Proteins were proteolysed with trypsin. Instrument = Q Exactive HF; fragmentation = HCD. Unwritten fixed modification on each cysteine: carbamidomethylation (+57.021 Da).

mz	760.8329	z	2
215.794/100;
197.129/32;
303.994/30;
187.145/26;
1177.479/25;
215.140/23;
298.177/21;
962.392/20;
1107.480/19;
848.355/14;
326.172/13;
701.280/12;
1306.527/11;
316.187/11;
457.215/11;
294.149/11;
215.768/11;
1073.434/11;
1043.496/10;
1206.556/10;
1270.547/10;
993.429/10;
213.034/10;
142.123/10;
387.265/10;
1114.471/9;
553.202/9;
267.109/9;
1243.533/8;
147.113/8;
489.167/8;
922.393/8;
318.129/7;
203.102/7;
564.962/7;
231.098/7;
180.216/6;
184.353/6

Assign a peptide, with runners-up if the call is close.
{"LTESQNFDEYM[Oxidation]K": "99%"}

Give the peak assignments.
| m/z | ion |
|---|---|
| 147.113 | y1 |
| 187.145 | a2 |
| 197.129 | b2-H2O |
| 203.102 | int TE-CO |
| 215.140 | b2 |
| 231.098 | int TE |
| 294.149 | y2 |
| 316.187 | a3 |
| 318.129 | int TES |
| 326.172 | b3-H2O |
| 457.215 | y3 |
| 701.280 | y5 |
| 848.355 | y6 |
| 962.392 | y7 |
| 1073.434 | y8-NH3 |
| 1177.479 | y9 |
| 1306.527 | y10 |

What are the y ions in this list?
y1, y2, y3, y5, y6, y7, y9 and y10.

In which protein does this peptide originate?
Fatty acid-binding protein, brain (FABP7, Q09139), residues 11 to 22.